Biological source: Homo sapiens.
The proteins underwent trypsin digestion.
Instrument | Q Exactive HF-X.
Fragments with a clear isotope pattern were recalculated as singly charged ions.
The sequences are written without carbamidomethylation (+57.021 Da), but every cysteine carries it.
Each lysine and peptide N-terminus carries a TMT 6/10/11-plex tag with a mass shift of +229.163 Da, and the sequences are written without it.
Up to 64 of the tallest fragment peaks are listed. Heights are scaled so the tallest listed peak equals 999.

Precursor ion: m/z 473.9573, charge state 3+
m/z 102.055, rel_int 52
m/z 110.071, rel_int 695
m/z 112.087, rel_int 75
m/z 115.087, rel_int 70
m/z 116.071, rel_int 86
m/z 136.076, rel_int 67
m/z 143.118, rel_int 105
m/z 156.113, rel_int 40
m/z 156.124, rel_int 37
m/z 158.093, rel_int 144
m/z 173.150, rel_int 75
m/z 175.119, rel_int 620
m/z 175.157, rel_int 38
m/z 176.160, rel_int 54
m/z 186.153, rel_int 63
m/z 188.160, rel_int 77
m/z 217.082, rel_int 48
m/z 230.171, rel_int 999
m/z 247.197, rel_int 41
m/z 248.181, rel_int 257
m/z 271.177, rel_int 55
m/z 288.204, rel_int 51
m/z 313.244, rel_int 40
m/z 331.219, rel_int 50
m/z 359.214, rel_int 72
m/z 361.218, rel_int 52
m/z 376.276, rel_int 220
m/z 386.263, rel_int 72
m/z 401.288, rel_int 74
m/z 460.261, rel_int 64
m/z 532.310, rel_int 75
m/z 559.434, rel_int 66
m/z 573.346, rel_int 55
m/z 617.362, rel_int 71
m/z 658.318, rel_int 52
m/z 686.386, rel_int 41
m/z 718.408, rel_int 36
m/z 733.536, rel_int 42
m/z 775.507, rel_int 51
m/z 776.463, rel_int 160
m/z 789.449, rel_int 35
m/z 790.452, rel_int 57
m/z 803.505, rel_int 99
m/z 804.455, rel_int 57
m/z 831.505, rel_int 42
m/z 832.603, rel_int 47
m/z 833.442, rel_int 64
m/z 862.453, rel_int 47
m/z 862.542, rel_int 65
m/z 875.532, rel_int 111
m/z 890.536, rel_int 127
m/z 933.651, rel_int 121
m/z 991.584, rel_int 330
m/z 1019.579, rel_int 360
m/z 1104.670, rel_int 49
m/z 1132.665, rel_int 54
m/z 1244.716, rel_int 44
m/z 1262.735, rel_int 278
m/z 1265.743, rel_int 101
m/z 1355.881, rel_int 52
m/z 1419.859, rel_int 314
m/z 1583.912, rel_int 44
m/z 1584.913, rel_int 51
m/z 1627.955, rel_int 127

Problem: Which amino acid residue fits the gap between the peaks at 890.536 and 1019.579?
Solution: Taking the difference yields 129.043, in agreement with glutamate (E), residue mass 129.043.

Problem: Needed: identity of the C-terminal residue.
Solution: That is arginine (R).

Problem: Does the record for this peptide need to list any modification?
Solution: The answer is no.

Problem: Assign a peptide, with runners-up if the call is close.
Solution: KSESEILR
Reliability: 0.99

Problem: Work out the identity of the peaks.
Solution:
ion	m/z
immonium E	102.055
immonium R-NH3	112.087
y1-NH3	158.093
y1	175.119
cleaved tag	230.171
y2-NH3	271.177
y2	288.204
y3	401.288
a1	559.434
y5	617.362
a3	775.507
b3	803.505
y7	833.442
a4	862.542
b4	890.536
a5	991.584
b5	1019.579
a6	1104.670
b6	1132.665
prec	1419.859